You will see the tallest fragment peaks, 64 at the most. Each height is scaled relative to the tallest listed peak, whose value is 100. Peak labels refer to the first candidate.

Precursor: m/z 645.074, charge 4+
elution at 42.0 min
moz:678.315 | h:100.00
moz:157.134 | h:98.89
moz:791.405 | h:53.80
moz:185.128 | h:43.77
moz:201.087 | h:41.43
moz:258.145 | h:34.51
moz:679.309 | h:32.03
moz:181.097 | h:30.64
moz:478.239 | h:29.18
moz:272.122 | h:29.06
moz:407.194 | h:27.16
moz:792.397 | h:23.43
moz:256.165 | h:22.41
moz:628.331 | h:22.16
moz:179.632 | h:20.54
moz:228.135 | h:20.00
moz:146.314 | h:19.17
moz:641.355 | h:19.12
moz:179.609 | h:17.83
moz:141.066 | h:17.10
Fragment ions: 407.194 [y(3) +MEK], 478.239 [y(4) +A], 678.315 [y(6) +AE], 791.405 [y(7) +I], 185.128 [b(2) +AI], 256.165 [b(3) +A], 641.355 [b(7)], 258.145 [y(2)-H2O], 157.134 [a(2)], 201.087 [internal AE], 228.135 [internal QV], 272.122 [internal AEA]
Top hit: AIAQVGTISAN(+0.98)SDSSVGNIIAEAMEK
Assignment confidence: 0.50
Also possible: AIAQVGTISANSDSSVGN(+0.98)IIAEAMEK (confidence 0.25); AIAQVGTISANSDSSVGNIIAEAMEK via the M+1 peak (confidence 0.10)

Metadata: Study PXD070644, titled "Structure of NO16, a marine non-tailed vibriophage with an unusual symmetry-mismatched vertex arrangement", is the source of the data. The study's record names Vibrio anguillarum and Elsinorevirus NO16. Purified virions were digested with trypsin on S-Trap; a 60 kDa gel band was digested in-gel with trypsin. NanoLC on a C18 column, 47 min gradient, Orbitrap Exploris 240, DDA top 20, HCD, positive mode. The sample: material: SDS-PAGE gel band (60 kDa) of purified phage preparation; extract: in-gel trypsin digestion. The peptides come from proteins digested with trypsin. MS/MS on Orbitrap Exploris 240, fragmentation by HCD.